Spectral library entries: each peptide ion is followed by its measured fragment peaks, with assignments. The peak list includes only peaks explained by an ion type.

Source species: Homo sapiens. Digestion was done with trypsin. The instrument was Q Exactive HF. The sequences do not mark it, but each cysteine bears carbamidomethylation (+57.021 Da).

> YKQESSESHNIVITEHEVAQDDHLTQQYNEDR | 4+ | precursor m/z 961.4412
1303.567 <25.36> [b11]
1270.563 <45.52> [b22 2+]
1262.050 <21.67> [b22-NH3 2+]
1221.019 <56.92> [y20 2+]
1185.192 <26.13> [b30 3+]
1166.539 <37.00> [y9]
1165.001 <54.39> [y19 2+ isotope]
1164.489 <29.94> [y19 2+]
1142.167 <20.67> [b29 3+]
1053.440 <100.00> [y8]
1049.450 <33.52> [y17 2+]
980.931 <17.85> [y16 2+]
953.427 <38.83> [y7 isotope]
952.417 <36.45> [y7]
916.403 <20.78> [y15 2+]
709.817 <16.04> [y11 2+]
702.326 <25.59> [b12 2+ isotope]
701.826 <22.37> [b12 2+]
696.292 <21.43> [y5]
652.306 <41.76> [b11 2+]
595.758 <43.23> [b10 2+]
420.220 <38.17> [b3]
402.208 <18.48> [b3-H2O]
292.166 <67.62> [b2]
290.144 <23.31> [y2]
175.118 <53.90> [y1]
Match confidence: confident

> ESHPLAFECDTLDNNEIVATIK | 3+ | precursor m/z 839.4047
1287.518 <20.10> [b11]
1269.516 <26.35> [b11-H2O]
1229.650 <20.11> [y11]
1212.638 <13.34> [y11-NH3]
1186.462 <24.34> [b10]
1116.601 <100.00> [y10]
1099.573 <29.97> [y10-NH3]
1071.468 <13.35> [b9]
1001.582 <30.82> [y9]
911.432 <78.39> [b8]
893.420 <21.60> [b8-H2O]
887.519 <28.30> [y8]
782.383 <63.74> [b7]
773.490 <28.21> [y7]
767.383 <25.43> [y20 3+]
764.377 <27.29> [b7-H2O]
644.426 <48.90> [y6]
644.276 <17.00> [b11 2+]
635.316 <52.98> [b6]
617.309 <43.82> [b6-H2O]
564.277 <35.03> [b5]
546.257 <17.99> [b5-H2O]
531.348 <73.81> [y5]
473.165 <24.84> [int(DNNE)]
432.284 <97.99> [y4]
414.265 <13.85> [y4-H2O]
377.113 <22.99> [int(CDT)]
361.243 <49.50> [y3]
359.101 <28.96> [int(CDT-H2O)]
354.142 <52.61> [b3]
336.132 <50.55> [b3-H2O]
282.181 <15.99> [int(PLA)]
276.066 <28.02> [int(CD)]
260.198 <35.71> [y2]
217.083 <25.78> [b2]
215.139 <15.50> [int(TL)]
213.159 <63.42> [int(IV)]
211.144 <12.71> [int(PL)]
199.073 <17.53> [b2-H2O]
187.144 <36.22> [int(TL-CO)]
185.165 <52.34> [int(IV-CO)]
183.150 <12.73> [int(PL-CO)]
147.113 <62.18> [y1]
Match confidence: confident

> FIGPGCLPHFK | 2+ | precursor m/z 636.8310
1012.508 <57.35> [y9]
955.491 <17.46> [y8]
858.418 <36.28> [y7]
528.294 <76.72> [y4]
506.755 <16.64> [y9 2+]
481.238 <13.64> [b9-H2O 2+]
478.239 <28.56> [y8 2+]
431.245 <15.95> [y3]
294.181 <27.11> [y2]
261.160 <21.03> [b2]
233.163 <100.00> [a2]
147.112 <57.49> [y1]
Match confidence: confident